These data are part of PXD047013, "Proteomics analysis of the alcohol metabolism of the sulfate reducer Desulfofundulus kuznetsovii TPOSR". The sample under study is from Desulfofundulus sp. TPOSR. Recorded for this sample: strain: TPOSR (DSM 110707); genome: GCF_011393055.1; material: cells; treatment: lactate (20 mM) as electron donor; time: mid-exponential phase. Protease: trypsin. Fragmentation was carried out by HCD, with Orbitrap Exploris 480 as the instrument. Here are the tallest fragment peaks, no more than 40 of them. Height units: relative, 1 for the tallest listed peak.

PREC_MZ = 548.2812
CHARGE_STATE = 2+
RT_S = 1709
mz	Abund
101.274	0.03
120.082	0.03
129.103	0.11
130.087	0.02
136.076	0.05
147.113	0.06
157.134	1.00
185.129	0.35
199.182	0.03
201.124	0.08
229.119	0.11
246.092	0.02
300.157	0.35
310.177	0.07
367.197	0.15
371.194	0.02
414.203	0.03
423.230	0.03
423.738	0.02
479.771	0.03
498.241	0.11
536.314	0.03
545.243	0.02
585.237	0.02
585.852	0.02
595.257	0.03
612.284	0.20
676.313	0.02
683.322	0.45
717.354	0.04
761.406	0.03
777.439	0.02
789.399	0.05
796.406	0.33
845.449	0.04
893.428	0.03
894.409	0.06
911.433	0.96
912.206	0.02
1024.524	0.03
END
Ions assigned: 147.11 -> y1 | 310.18 -> y2 | 367.20 -> y3 | 498.24 -> y4 | 612.28 -> y5 | 683.32 -> y6 | 796.41 -> y7 | 911.43 -> y8 | 1024.52 -> y9 | 185.13 -> b2 | 300.16 -> b3 | 129.10 -> y1-H2O | 130.09 -> y1-NH3 | 595.26 -> y5-NH3 | 893.43 -> y8-H2O | 894.41 -> y8-NH3 | 157.13 -> a2 | 201.12 -> internal LD-CO | 229.12 -> internal LD | 246.09 -> internal NM | 414.20 -> internal DLAN | 136.08 -> immonium Y
Likeliest peptide: ALDLANMGYK
Confidence: 0.99
Theoretical neutral mass: 1094.5430 Da | Mass error: +4.4 ppm | Explained intensity: 90% | Backbone bonds with an ion: 9 of 9 | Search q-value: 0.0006 | Neutral mass: 1094.548 Da